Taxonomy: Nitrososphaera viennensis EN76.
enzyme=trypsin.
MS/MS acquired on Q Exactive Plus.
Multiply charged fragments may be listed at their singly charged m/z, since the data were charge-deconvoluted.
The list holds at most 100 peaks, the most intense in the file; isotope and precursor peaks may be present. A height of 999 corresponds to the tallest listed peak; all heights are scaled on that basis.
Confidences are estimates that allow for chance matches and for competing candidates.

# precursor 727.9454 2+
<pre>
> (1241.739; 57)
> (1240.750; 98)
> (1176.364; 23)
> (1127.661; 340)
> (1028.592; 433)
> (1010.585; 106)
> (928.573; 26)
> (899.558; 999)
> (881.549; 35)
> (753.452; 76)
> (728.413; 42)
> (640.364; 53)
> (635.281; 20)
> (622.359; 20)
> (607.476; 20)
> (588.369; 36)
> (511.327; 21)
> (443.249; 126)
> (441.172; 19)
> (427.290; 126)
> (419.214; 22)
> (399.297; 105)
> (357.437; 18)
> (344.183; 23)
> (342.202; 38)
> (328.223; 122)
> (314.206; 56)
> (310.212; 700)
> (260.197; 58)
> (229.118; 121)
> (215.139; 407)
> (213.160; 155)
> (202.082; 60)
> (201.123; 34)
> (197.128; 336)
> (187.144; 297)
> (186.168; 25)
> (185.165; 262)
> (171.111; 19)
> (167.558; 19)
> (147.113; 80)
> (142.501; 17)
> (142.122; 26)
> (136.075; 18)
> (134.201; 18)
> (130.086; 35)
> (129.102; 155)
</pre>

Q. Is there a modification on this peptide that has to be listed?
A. Negative.

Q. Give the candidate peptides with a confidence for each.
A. {"ITLVEPTLAKELK": "firm"}

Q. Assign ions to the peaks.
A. 129.102 y1-H2O, 130.086 y1-NH3, 147.113 y1, 185.165 LV-CO internal, 186.168 LV-CO internal isotope, 187.144 a2, 197.128 b2-H2O, 201.123 VE-CO internal, 213.160 LV internal, 215.139 b2, 229.118 VE internal, 260.197 y2, 310.212 b3-H2O, 314.206 TLV internal, 328.223 b3, 342.202 LVE internal, 399.297 a4, 427.290 b4, 443.249 TLVE internal, 511.327 PTLAK internal, 588.369 y5, 640.364 PTLAKE internal, 881.549 y8-H2O, 899.558 y8, 1010.585 y9-H2O, 1028.592 y9, 1127.661 y10, 1240.750 y11

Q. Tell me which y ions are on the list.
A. y1, y2, y5, y8, y9, y10 and y11.

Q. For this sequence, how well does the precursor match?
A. The expected m/z is 727.9451, making the error +0.5 ppm.

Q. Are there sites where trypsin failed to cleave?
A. 1 altogether: after K10.